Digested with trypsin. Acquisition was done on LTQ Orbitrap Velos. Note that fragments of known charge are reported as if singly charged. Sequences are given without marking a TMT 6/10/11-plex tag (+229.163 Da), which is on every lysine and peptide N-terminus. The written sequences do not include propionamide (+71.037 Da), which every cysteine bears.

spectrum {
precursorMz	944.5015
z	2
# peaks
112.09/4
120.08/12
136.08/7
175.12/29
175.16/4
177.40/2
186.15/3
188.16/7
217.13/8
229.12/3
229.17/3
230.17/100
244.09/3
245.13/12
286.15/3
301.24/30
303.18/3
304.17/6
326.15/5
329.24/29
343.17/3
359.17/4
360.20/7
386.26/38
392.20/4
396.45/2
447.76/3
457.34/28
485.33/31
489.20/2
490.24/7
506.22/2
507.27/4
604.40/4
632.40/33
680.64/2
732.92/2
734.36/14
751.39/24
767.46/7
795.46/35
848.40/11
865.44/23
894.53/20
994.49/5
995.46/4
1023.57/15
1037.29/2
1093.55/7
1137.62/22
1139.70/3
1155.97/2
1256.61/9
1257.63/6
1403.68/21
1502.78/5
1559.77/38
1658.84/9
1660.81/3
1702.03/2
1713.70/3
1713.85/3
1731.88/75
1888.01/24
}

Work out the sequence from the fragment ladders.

From precursor m/z 944.5015 and charge 2+, the neutral mass comes to 1886.988 Da.

y ions, from the C-terminus, starting at water plus a proton (19.018):
y1 175.12: +156.10 = R
y2 303.18: +128.06 = Q
y3 360.20: +57.02 = G
y4 507.27: +147.07 = F
y6 751.39: +244.12 = perhaps F + P, or L/I + M (order unknown)
y7 865.44: +114.05 = N
y8 994.49: +129.05 = E
y9 1093.55: +99.06 = V
y10 1256.61: +163.06 = Y
y11 1403.68: +147.07 = F
y? 1559.77: +156.09 = perhaps R, or G + V (order unknown)
MH+ - last y ion: 328.23 = V with the terminal +229.16

b series | from N-terminus | start H+ (1.007):
b1 329.24: +328.23 = V with the terminal +229.16
b2 386.26: +57.02 = G
b3 485.33: +99.07 = V
b4 632.40: +147.07 = F
b5 795.46: +163.06 = Y
b6 894.53: +99.07 = V
b7 1023.57: +129.04 = E
b8 1137.62: +114.05 = N

What the steps support is VGVFYVEN[244.12]FGQR; they leave the rest open.

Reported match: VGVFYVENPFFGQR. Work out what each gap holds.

PF accounts for the 244.12 gap (calc. 244.121).
Total: 1886.988 Da calculated, 1886.988 Da from the precursor.

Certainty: very strong
Interpreted peaks: imm(R-17) 112.09, imm(F) 120.08, imm(Y) 136.08, y1 175.12, int. PF-28 217.13, int. VE 229.12, tag ion 230.17, int. PF 245.13, y2-17 286.15, a1 301.24, y2 303.18, int. GVF 304.17, b1 329.24, y3-17 343.17, int. NPF 359.17, y3 360.20, b2 386.26, a3 457.34, b3 485.33, y4-17 490.24, int. YVEN 506.22, y4 507.27, a4 604.40, b4 632.40, y6-17 734.36, y6 751.39, a5 767.46, b5 795.46, y7-17 848.40, y7 865.44, b6 894.53, y8 994.49, b7 1023.57, y9 1093.55, b8 1137.62, y10 1256.61, y11 1403.68, y13 1559.77, parent 1888.01